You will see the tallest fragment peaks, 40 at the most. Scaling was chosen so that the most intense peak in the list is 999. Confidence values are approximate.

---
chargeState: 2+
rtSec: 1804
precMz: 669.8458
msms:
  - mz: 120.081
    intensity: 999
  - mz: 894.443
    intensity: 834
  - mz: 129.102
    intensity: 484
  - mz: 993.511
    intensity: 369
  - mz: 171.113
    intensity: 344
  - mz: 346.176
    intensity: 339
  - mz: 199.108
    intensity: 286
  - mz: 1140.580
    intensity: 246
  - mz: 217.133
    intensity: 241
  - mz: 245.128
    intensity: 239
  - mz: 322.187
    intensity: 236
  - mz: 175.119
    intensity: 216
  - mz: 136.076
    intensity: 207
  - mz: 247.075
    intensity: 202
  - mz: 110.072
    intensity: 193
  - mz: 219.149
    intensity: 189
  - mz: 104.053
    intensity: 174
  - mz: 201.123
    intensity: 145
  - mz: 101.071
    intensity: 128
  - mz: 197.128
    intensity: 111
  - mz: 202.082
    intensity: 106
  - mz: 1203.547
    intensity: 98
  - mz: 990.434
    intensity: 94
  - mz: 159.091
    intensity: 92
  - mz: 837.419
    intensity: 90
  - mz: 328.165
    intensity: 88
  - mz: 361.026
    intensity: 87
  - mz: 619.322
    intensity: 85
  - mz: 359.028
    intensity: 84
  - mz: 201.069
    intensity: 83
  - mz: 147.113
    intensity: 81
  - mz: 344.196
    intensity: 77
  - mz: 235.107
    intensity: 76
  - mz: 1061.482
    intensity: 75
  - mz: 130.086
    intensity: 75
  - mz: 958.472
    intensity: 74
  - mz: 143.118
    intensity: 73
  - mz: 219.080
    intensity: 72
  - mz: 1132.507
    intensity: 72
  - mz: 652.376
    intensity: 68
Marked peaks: 175.119 (y1); 837.419 (y7); 894.443 (y8); 993.511 (y9); 1140.580 (y10); 619.322 (y11²⁺); 199.108 (b2); 346.176 (b3); 328.165 (b3-H2O); 171.113 (a2); 201.123 (int(VT)); 202.082 (int(SN)); 217.133 (int(PF-CO)); 245.128 (int(PF)); 344.196 (int(PFV)); 120.081 (imm F)
Best match: TPFVGSNFNVTR
Probability correct: 0.99
Close rivals: none in contention
Chemical formula: C60H91N17O18; Theoretical neutral mass: 1337.6728 Da; Precursor error: +3.2 ppm; Intensity explained: 60%; Backbone bonds with an ion: 6 of 11; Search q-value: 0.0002; Neutral mass: 1337.677 Da
Further peaks fit a co-eluting peptide: MDLSNLQAAAGSAHSDNFR, charge 3, m/z 668.98; its peaks: 247.075 (b2); 322.187 (y2); 990.434 (y9); 1061.482 (y10); 1132.507 (y11); 1203.547 (y12)

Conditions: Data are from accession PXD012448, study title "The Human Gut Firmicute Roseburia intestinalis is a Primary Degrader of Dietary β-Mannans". In terms of species, the sample is from Roseburia intestinalis L1-82. Recorded for this sample: strain: L1-82; genome: PRJNA30005; medium: YCFA with 0.5% acetylated galactoglucomannan; time: mid-exponential phase. Digestion of the proteins employed trypsin. These are HCD spectra acquired on Q Exactive.